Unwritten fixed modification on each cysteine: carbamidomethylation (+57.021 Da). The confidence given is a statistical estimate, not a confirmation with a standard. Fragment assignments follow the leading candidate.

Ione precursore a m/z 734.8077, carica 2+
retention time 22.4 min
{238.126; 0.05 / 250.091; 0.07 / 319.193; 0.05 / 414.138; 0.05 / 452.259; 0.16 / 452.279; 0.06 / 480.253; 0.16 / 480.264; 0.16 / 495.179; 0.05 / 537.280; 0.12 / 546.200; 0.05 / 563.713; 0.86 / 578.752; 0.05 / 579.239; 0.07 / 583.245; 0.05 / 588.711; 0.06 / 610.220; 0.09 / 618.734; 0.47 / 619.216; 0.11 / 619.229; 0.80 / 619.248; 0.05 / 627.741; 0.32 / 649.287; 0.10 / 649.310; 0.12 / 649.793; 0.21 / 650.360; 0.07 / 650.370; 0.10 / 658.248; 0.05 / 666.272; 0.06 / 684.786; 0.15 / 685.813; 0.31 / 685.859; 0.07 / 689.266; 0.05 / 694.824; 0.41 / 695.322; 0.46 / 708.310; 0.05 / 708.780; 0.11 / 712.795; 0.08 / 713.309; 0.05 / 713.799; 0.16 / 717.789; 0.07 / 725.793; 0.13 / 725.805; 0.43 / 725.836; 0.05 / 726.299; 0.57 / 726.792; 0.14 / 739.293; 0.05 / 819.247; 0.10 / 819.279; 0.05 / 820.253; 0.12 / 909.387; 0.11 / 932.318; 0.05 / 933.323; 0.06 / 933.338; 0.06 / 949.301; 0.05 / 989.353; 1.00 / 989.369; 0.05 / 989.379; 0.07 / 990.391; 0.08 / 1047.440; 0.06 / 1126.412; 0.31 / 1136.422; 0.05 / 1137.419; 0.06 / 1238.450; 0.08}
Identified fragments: 989.353 (y7) | 563.713 (y8++) | 619.229 (y9-NH3++) | 726.299 (parent-NH3++) | 618.734 (y9-H2O++) | 627.741 (y9++) | 685.813 (parent-H3PO4++) | 1126.412 (y8) | 480.253 (b4) | 452.259 (a4) | 725.793 (parent-H2O++) | 537.280 (b5) | 819.247 (y5) | 650.360 (b6) | 1137.419 (b8 isotope) | 933.323 (y6 isotope) | 1136.422 (b8) | 932.318 (y6) | 495.179 (y7++)
Shortlist:
* TLQHGLY[+79.9663]Y[+79.9663]ASR (near certain, 98%)
Modifications: phosphorylation on Y7 and phosphorylation on Y8
Precursor mass error: +4.0 ppm
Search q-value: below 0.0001
Organism: Homo sapiens
Observed mass: 1467.601 Da
Order taken from the database: T1-L2, A9-R11

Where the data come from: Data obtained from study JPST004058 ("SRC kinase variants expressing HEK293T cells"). The sample was obtained from Homo sapiens. Recorded for this sample: strain: HEK293T; material: cell lysate; extract: TiO2 phosphopeptide enrichment. Proteins were proteolysed with trypsin.